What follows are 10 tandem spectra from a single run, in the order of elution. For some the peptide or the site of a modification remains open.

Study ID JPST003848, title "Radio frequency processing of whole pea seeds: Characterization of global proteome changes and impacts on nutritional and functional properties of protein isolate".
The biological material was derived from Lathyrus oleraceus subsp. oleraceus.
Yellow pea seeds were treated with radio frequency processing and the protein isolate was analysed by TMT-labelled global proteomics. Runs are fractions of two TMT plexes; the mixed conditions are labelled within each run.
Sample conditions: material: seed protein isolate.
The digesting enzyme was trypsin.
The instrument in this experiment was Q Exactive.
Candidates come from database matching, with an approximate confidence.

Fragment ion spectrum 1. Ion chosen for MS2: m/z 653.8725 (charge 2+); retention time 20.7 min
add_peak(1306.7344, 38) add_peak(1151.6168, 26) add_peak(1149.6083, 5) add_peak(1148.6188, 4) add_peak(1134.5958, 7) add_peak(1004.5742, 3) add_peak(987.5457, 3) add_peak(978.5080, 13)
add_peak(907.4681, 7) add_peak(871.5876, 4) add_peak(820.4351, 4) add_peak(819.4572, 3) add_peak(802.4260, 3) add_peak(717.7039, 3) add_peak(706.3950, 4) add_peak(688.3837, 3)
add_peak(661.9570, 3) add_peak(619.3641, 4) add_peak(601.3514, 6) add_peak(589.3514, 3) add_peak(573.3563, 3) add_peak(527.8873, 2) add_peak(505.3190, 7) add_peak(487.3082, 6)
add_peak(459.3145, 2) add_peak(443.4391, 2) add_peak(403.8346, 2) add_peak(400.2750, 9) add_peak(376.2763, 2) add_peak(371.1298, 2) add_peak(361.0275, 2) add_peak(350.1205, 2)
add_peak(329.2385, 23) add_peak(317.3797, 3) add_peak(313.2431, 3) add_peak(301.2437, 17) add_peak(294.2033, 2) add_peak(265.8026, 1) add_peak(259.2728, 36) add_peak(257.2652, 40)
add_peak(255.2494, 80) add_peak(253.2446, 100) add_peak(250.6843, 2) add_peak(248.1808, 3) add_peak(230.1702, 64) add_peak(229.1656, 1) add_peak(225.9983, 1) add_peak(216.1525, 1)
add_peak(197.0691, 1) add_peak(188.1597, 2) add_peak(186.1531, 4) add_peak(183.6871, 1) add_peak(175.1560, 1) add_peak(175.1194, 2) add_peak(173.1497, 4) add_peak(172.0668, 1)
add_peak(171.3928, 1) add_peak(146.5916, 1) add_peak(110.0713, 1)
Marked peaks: 230.17 tag ion, 301.24 a1, 329.24 b1, 400.28 b2, 459.31 a3, 487.31 b3, 505.32 y2, 573.36 a4, 601.35 b4, 619.36 y3, 688.38 b5, 706.40 y4, 802.43 b6, 820.44 y5, 907.47 y6, 978.51 y7, 1306.73 precursor
Peptide candidates: {"[+229.1629]-VASNSNK[+229.1629]E": "99%"}
Precursor mass error: +0.8 ppm | Taxon: Pisum sativum | Measured neutral mass: 1305.730 Da | Order taken from the database: K7-E8

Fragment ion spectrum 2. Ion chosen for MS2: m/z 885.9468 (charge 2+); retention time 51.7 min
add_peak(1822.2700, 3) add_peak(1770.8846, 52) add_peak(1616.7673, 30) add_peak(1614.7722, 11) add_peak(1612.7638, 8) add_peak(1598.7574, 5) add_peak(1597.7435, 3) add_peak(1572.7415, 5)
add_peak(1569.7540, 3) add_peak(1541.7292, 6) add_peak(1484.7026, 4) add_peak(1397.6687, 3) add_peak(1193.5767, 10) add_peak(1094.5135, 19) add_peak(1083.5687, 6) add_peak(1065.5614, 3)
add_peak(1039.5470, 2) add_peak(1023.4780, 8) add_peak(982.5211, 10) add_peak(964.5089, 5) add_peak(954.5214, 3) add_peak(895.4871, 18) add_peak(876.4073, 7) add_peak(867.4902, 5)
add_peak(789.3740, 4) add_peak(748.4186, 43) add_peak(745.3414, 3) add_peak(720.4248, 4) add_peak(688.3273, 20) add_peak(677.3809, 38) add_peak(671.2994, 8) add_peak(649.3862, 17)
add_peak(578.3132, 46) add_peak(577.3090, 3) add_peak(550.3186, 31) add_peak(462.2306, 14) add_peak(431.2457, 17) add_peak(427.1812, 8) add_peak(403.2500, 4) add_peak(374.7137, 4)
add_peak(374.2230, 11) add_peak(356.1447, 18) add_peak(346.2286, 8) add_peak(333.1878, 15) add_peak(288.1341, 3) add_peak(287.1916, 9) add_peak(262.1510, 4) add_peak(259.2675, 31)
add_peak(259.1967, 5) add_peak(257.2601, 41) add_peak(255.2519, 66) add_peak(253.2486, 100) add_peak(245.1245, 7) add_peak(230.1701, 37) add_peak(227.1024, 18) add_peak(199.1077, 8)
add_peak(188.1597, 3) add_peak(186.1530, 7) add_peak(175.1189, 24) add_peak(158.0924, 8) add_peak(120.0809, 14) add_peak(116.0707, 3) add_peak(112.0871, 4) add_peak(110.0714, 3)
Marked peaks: 112.09 R-17 immonium, 120.08 F immonium, 158.09 y1-17, 175.12 y1, 199.11 internal-TP, 227.10 internal-PE, 230.17 tag ion, 245.12 y2-17, 259.20 a1, 262.15 y2, 287.19 b1, 333.19 y3, 346.23 a2, 356.14 internal-PEE, 374.22 b2, 403.25 a3, 427.18 internal-PEEA, 431.25 b3, 462.23 y4, 550.32 a4, 578.31 b4, 649.39 a5, 671.30 y6-17, 677.38 b5, 688.33 y6, 720.42 a6, 748.42 b6, 789.37 y7, 867.49 a7, 876.41 y8, 895.49 b7, 954.52 a8, 964.51 b8-18, 982.52 b8, 1023.48 y9, 1065.56 b9-18, 1083.57 b9, 1094.51 y10, 1193.58 y11, 1397.67 y13, 1484.70 y14, 1770.88 precursor
Peptide candidates: {"[+229.1629]-GSGFVAFSTPEEASR": "99%"}
Precursor mass error: +0.2 ppm | Measured neutral mass: 1769.879 Da | Order taken from the database: P10-E11

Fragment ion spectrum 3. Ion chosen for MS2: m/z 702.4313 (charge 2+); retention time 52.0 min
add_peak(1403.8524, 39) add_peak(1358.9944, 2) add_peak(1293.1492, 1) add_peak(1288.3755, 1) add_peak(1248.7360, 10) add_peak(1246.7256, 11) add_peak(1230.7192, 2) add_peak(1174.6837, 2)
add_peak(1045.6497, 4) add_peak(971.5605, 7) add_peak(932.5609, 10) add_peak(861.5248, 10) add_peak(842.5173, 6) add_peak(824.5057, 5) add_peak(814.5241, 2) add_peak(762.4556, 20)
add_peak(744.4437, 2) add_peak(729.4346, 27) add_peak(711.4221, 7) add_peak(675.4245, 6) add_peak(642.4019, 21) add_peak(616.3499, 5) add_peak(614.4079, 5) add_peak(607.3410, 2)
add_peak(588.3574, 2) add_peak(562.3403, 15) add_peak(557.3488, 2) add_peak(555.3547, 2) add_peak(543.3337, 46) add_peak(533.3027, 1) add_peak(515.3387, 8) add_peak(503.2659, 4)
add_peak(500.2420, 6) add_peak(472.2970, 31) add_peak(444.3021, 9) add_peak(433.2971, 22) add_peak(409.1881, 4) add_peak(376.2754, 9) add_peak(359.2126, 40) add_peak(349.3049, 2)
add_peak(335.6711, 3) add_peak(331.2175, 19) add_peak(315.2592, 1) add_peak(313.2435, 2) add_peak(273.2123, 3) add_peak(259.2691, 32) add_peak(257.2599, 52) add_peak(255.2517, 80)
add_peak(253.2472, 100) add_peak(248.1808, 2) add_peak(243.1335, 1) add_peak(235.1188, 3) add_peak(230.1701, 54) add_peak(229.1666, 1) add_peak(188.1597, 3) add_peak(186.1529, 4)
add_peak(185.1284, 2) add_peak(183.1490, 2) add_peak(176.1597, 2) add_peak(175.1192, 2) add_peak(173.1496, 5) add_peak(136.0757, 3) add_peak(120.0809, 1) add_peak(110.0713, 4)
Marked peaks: 185.13 internal-LA, 230.17 tag ion, 243.13 internal-IE, 331.22 a1, 359.21 b1, 376.28 y1, 433.30 y2, 444.30 a2, 472.30 b2, 515.34 a3, 543.33 b3, 562.34 y3, 614.41 a4, 642.40 b4, 675.42 y4, 711.42 b5-18, 729.43 b5, 744.44 y5-18, 762.46 y5, 814.52 a6, 824.51 b6-18, 842.52 b6, 861.52 y6, 932.56 y7, 971.56 b7, 1045.65 y8, 1403.85 precursor
Peptide candidates: {"[+229.1629]-ELAVSIEGK[+229.1629]": "99%"}
Precursor mass error: +3.1 ppm | Taxon: Pisum sativum | Measured neutral mass: 1402.848 Da | Order taken from the database: none

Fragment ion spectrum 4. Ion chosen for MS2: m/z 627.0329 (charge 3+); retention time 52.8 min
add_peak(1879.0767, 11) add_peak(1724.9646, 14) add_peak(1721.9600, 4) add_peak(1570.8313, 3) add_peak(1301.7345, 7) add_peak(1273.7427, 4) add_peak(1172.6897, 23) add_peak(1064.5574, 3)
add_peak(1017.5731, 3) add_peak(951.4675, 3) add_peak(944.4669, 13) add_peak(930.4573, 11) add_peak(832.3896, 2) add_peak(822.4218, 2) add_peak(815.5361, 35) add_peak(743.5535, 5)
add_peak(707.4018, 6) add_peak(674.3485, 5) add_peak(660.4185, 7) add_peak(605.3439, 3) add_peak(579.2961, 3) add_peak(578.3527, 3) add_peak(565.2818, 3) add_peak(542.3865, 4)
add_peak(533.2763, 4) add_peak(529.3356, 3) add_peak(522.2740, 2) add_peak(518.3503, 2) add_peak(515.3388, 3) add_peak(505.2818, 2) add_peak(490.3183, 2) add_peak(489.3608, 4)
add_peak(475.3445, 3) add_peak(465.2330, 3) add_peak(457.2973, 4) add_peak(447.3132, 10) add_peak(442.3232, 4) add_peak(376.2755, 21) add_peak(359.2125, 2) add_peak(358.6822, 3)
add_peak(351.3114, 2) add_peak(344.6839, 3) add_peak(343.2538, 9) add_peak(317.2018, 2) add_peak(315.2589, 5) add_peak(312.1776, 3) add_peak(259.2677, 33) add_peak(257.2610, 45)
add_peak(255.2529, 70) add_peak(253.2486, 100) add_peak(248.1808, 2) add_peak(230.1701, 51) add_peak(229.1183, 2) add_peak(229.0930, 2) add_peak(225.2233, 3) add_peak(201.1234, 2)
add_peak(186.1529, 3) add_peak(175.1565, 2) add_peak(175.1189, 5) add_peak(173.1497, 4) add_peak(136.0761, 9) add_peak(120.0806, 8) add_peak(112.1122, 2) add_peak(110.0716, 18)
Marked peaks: 230.17 tag ion, 315.26 a1, 343.25 b1, 376.28 y1, 447.31 y2, 529.34 b5^2, 578.35 y3, 707.40 y4, 815.54 b3, 822.42 y5, 951.47 y6, 1064.56 y7, 1172.69 b6, 1273.74 a7, 1301.73 b7, 1879.08 precursor
Peptide candidates: {"[+229.1629]-IK[+229.1629]DIEDEMAK[+229.1629]": "99%"}
Precursor mass error: +1.5 ppm | Taxon: Pisum sativum | Measured neutral mass: 1878.077 Da | Order taken from the database: K2-D3

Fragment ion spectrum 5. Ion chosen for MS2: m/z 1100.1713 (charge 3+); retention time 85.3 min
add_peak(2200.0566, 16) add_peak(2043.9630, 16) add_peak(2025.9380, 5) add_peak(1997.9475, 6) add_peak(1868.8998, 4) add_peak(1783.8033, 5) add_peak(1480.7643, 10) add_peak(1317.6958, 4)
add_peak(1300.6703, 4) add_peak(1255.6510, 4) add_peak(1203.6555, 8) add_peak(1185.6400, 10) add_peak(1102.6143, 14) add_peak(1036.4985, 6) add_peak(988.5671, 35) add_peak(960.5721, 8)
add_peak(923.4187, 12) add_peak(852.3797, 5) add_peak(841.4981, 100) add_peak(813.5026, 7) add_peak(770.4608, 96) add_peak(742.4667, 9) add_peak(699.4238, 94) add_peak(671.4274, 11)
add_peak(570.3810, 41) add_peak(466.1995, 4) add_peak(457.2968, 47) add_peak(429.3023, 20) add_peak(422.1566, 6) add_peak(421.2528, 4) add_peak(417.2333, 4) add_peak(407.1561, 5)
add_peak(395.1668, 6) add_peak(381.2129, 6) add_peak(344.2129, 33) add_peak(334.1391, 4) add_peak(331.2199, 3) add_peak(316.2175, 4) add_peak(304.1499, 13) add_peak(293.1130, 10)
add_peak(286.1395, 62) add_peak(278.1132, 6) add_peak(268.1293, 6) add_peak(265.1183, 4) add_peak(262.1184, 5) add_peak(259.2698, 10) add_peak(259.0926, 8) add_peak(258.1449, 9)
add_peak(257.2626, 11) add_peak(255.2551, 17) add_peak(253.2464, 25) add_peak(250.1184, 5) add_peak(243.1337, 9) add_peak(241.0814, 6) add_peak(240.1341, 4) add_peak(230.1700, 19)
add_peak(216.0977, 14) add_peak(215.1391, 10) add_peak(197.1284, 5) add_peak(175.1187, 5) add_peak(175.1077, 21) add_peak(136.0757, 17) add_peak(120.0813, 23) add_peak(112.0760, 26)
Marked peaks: 136.08 Y immonium, 175.12 y1, 230.17 tag ion, 331.22 y2, 466.20 b2, 852.38 b6, 923.42 b7, 1036.50 b8
Peptide candidates: {"[+229.1629]-SC[+45.9877]ISEGAIIEDTLLM[+15.9949]GADYYETDADRR": "60%"}
Measured neutral mass: 3297.492 Da

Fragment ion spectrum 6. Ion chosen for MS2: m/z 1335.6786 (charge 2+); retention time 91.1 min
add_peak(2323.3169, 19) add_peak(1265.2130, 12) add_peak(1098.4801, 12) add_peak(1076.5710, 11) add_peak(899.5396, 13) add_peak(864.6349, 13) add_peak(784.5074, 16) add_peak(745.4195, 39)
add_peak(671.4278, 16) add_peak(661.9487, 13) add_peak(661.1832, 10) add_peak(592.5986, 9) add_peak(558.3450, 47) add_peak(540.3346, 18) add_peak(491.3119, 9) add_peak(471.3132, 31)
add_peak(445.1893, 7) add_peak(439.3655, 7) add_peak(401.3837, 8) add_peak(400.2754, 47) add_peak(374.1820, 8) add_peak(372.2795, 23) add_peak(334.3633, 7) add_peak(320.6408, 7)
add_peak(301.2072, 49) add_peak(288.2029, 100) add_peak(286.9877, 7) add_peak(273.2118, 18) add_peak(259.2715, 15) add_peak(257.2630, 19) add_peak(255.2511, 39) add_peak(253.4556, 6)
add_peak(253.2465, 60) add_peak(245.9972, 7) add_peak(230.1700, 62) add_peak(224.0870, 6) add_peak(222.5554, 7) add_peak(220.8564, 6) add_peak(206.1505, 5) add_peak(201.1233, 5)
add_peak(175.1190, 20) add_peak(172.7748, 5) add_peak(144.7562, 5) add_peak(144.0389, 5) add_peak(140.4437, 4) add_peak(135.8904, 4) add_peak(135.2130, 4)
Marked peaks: 175.12 y1, 201.12 internal-SL, 230.17 tag ion, 273.21 a1, 288.20 y2, 301.21 b1, 372.28 a2, 400.28 b2, 471.31 b3, 540.33 b4-18, 558.35 b4, 671.43 b5, 745.42 y7, 784.51 b6, 899.54 b7
Peptide candidates: {"[+229.1629]-AVASLIDEYFSNGDVDLAASDLR": "90%"}
Precursor mass error: +1.5 ppm | Taxon: Pisum sativum | Measured neutral mass: 2669.343 Da | Order taken from the database: E8-D16, L17-D21

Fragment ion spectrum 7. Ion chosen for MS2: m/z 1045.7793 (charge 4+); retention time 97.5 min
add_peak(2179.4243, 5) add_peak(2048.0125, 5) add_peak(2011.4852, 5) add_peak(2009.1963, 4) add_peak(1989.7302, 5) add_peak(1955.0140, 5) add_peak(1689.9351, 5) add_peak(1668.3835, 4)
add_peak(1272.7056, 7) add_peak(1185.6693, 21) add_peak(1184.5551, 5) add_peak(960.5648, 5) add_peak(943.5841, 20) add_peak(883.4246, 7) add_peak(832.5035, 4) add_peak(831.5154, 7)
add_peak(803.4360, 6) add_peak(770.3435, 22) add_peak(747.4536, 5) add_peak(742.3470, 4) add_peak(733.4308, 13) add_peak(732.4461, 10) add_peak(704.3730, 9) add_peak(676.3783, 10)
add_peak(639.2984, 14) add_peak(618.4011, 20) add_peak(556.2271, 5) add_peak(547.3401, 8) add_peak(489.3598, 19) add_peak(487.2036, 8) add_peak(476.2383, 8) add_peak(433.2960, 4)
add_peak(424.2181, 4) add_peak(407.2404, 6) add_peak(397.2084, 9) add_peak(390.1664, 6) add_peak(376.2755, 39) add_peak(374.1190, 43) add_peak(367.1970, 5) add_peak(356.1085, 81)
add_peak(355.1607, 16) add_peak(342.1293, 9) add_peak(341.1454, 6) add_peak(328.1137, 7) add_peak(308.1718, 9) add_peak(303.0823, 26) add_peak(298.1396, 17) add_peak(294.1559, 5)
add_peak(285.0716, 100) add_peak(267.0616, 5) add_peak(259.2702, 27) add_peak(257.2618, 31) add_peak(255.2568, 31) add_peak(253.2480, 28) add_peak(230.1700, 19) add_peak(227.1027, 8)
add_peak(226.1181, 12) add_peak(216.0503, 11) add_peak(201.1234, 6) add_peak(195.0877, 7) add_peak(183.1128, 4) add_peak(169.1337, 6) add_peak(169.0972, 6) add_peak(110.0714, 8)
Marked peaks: 230.17 tag ion, 376.28 y1, 433.30 y2, 476.24 b2, 547.34 y3, 639.30 b3, 742.35 a4, 747.45 y5, 770.34 b4, 883.42 b5, 943.58 y7, 1184.56 b8
Peptide candidates: {"[+229.1629]-DMYMISVDPEDAPDQPEYLEIGIESGLPVSLNGK[+229.1629]": "90%"}
Precursor mass error: +4.7 ppm | Measured neutral mass: 4179.088 Da | Order taken from the database: D1-M2, S6-D8, P9-L27, P28-V29, S30-L31

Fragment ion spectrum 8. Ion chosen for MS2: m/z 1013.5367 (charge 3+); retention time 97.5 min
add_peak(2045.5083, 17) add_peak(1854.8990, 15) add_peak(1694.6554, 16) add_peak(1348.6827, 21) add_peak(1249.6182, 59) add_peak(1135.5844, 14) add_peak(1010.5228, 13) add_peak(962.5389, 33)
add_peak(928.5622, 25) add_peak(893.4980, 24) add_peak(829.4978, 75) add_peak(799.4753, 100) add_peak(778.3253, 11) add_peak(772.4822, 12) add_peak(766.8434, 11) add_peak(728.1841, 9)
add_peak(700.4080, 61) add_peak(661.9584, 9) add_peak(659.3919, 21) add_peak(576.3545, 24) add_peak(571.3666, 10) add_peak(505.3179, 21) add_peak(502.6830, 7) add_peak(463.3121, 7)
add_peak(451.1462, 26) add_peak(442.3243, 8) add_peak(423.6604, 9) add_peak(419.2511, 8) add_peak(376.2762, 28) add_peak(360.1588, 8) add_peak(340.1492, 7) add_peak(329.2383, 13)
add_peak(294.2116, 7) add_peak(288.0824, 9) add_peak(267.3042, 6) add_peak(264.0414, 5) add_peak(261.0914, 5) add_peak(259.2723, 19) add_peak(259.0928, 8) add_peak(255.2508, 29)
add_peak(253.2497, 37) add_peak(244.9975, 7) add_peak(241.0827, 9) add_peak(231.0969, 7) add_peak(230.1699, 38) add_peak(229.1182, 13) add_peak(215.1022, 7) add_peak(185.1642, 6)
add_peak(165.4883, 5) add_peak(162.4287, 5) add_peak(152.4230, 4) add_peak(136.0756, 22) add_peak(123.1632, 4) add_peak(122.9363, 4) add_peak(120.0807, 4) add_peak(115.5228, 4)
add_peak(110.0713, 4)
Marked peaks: 136.08 Y immonium, 215.10 internal-DV, 229.12 internal-EV, 230.17 tag ion, 231.10 internal-EE-28, 241.08 internal-EE-18, 259.09 internal-EE, 288.08 internal-GDD, 329.24 b1, 376.28 y1, 442.32 b2, 451.15 internal-YGDD, 505.32 y2, 571.37 b3, 576.35 y3, 659.39 y4-64, 700.41 b4, 772.48 y5-64, 799.48 b5, 829.50 y6-64, 893.50 y6, 928.56 y7-64, 962.54 b6, 1010.52 y16^2, 1249.62 b9, 1348.68 b10
Peptide candidates: {"[+229.1629]-VLEEVYGDDVEELDVLVGLM[+15.9949]AEK[+229.1629]": "99%"}
Precursor mass error: +2.0 ppm | Taxon: Pisum sativum | Measured neutral mass: 3037.588 Da | Order taken from the database: E11-V17, G18-M20

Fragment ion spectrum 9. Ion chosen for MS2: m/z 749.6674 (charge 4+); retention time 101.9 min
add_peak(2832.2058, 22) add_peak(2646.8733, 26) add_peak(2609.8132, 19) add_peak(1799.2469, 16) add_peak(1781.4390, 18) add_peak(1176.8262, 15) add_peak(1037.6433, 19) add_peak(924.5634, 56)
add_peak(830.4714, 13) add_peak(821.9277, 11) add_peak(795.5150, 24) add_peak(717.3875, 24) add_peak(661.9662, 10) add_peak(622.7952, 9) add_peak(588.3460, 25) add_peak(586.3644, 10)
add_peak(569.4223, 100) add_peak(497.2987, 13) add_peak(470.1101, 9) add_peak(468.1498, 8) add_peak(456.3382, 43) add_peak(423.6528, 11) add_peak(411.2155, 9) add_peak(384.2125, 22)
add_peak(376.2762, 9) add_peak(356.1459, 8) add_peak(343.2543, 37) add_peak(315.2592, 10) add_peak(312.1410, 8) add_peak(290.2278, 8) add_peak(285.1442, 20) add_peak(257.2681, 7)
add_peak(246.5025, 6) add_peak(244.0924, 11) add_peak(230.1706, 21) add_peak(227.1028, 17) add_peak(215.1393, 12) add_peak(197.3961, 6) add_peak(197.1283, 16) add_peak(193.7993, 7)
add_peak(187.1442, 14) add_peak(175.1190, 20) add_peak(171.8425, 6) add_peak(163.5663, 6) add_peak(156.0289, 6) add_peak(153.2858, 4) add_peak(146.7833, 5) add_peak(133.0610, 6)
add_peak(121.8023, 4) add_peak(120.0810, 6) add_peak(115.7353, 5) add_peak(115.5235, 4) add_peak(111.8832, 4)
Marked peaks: 175.12 y1, 187.14 internal-TL-28, 197.13 internal-TL-18, 215.14 internal-TL, 227.10 internal-PE, 230.17 tag ion, 244.09 internal-DQ, 315.26 a1, 343.25 b1, 356.15 internal-PEE, 456.34 b2, 569.42 b3, 588.35 y5, 717.39 y6, 795.52 b5, 830.47 y7, 924.56 b6, 1037.64 b7
Peptide candidates: {"[+229.1629]-IILPEELIDNDTLTLDQIESNIVR": "90%"}
Precursor mass error: +2.6 ppm | Taxon: Pisum sativum | Measured neutral mass: 2994.640 Da | Order taken from the database: P4-E5, I8-Q17, S20-V23

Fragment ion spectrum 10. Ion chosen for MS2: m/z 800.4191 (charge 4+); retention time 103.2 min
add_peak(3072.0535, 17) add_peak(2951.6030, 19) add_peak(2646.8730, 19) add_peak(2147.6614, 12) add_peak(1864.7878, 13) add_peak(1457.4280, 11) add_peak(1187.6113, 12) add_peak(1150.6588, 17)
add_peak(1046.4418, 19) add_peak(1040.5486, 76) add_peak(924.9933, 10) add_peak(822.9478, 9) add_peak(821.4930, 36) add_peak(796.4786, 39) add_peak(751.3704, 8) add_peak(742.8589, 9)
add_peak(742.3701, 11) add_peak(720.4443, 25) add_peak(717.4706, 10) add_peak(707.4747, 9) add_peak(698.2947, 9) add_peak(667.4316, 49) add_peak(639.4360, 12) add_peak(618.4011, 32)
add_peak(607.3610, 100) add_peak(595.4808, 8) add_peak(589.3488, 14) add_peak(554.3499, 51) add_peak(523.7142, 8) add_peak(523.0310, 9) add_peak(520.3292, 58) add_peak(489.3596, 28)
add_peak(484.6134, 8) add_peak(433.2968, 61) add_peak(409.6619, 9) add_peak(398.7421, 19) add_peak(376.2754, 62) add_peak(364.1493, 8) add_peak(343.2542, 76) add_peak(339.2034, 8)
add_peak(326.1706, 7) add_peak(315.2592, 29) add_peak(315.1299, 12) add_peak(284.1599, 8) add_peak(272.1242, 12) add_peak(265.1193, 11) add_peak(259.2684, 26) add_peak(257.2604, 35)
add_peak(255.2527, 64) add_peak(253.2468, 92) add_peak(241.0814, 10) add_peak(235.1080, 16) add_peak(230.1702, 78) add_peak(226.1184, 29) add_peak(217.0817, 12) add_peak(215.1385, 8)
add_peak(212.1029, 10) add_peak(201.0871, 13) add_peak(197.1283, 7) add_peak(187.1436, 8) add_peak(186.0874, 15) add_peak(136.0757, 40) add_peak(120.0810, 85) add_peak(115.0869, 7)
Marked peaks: 120.08 F immonium, 136.08 Y immonium, 186.09 internal-GQ, 187.14 internal-LT-28, 197.13 internal-LT-18, 201.09 internal-EA, 212.10 internal-PN, 215.14 internal-LT, 217.08 internal-SE, 230.17 tag ion, 272.12 internal-EAA, 315.13 internal-GQE, 315.26 a1, 343.25 b1, 364.15 internal-AEY, 376.28 y1, 433.30 y2, 520.33 y3, 554.35 b3, 589.35 y4-18, 607.36 y4, 639.44 a4, 667.43 b4, 698.29 internal-PNLEED, 720.44 y5, 796.48 b5, 821.49 y6, 1040.55 b7, 1150.66 y9, 1187.61 b8
Peptide candidates: {"[+229.1629]-IPNLEEDFGQEAAEYLSELTLSSGK[+229.1629]": "99%"}
Precursor mass error: +2.7 ppm | Measured neutral mass: 3197.647 Da | Order taken from the database: P2-N3, E6-D7, G9-L16, S17-L19